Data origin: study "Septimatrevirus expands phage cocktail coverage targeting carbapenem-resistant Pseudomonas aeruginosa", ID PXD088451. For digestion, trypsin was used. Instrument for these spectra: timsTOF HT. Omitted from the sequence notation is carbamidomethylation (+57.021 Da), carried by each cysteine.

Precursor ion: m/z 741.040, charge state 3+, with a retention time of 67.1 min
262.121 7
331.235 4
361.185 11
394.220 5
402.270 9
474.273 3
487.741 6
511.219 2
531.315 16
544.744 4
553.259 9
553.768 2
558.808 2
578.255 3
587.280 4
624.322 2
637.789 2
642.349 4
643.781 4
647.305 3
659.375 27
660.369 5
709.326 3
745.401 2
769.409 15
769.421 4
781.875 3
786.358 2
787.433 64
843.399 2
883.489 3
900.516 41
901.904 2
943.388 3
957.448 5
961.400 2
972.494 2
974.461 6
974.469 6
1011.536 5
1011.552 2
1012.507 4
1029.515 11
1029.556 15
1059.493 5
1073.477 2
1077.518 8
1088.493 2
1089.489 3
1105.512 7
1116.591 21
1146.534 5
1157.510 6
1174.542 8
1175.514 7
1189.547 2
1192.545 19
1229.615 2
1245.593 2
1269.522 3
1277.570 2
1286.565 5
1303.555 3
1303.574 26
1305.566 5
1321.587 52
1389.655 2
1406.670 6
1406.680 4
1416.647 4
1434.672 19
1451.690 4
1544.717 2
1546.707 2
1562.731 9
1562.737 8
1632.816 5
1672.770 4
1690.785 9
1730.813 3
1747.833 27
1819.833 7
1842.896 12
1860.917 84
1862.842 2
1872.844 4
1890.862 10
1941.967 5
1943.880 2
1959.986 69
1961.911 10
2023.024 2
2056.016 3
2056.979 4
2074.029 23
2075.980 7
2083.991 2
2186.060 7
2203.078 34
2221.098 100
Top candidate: FNVLDRDNMSEIQQEAAIK [confident]
Modifications: none; Formula: C94H153N27O33S; Monoisotopic mass: 2220.0845 Da; Measured neutral mass: 2220.098 Da
Ions assigned:
- 2221.10: p
- 1860.92: y16
- 1959.99: y17
- 787.43: y7
- 1321.59: b11
- 900.52: y8
- 1747.83: y15
- 659.38: y6
- 1303.57: b11-18
- 2074.03: y18
- 1116.59: y10
- 1192.55: b10
- 1434.67: b12
- 531.32: y5
- 1029.56: y9
- 1842.90: y16-18
- 361.19: b3
- 1961.91: b17
- 1890.86: b16
- 1562.73: b13
- 402.27: y4
- 1690.79: b14
- 553.26: b9^2
- 1077.52: a9
- 1174.54: b10-18
- 1819.83: b15
- 262.12: b2
- 1105.51: b9
- 1175.51: b10-17
- 487.74: b8^2
- 974.47: b8
- 957.45: b8-17
- 1632.82: y14
- 394.22: y7^2
- 1941.97: y17-18
- 769.42: y7-18
- 2056.98: b18-18
- 331.24: y3
- 1406.68: a12
- 1672.77: b14-18
- 1872.84: b16-18
- 544.74: b9-17^2
- 642.35: y6-17
- 781.88: b13^2
- 883.49: y8-17
- 2056.02: y18-18
- 1730.81: y15-17
- 709.33: b12-17^2
- 474.27: b4
- 1544.72: b13-18
- 901.90: b15-17^2
- 1229.62: y11-18
- 843.40: b7-17
- 624.32: y11^2
- 1088.49: b9-17
- 1011.55: y9-18
- 745.40: b6